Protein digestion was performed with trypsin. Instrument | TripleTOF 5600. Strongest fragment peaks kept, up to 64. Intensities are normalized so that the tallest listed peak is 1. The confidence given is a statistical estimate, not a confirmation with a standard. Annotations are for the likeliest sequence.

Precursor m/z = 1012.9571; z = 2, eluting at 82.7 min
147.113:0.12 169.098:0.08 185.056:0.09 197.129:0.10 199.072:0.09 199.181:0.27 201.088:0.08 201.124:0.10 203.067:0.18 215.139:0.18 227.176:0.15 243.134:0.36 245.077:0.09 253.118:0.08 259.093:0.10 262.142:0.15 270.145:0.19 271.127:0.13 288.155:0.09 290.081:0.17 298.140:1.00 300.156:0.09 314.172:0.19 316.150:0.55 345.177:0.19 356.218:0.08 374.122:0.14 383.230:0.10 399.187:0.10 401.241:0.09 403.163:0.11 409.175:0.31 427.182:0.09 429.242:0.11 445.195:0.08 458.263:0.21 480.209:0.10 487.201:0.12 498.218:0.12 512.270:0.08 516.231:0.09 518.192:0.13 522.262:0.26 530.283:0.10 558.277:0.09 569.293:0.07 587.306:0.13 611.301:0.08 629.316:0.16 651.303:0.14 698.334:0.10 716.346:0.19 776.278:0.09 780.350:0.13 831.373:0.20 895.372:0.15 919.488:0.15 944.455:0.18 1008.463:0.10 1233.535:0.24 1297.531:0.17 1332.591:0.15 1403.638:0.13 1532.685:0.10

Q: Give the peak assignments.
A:
* 147.113 = y_1 +K
* 262.142 = y_2 +D
* 409.175 = y_3 +M(+15.99)
* 522.262 = y_4 +L
* 651.303 = y_5 +E
* 780.350 = y_6 +E
* 895.372 = y_7 +D
* 1008.463 = y_8 +L
* 1297.531 = y_10 +C(+57.02)E
* 203.067 = b_2 +N(+0.98)S
* 316.150 = b_3 +L
* 558.277 = b_5 +IE
* 629.316 = b_6 +A
* 345.177 = y_3-CH4SO
* 458.263 = y_4-CH4SO
* 587.306 = y_5-CH4SO
* 716.346 = y_6-CH4SO
* 831.373 = y_7-CH4SO
* 944.455 = y_8-CH4SO
* 1233.535 = y_10-CH4SO
* 1403.638 = y_12-CH4SO
* 1532.685 = y_13-CH4SO
* 185.056 = b_2-H2O
* 298.140 = b_3-H2O
* 611.301 = b_6-H2O
* 288.155 = a_3
* 530.283 = a_5
* 300.156 = EAV internal
* 314.172 = IEA internal
* 356.218 = LIE internal
* 374.122 = DEE internal
* 403.163 = C(+57.02)EL internal
* 487.201 = ELDE internal
* 518.192 = C(+57.02)ELD internal

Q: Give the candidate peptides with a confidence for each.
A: N(+0.98)SLIEAVC(+57.02)ELDEELM(+15.99)DK (prob. 0.98)

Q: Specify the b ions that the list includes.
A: b2, b3, b5 and b6.

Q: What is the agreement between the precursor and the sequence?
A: Theoretical m/z = 1012.9556, thus error = +1.5 ppm.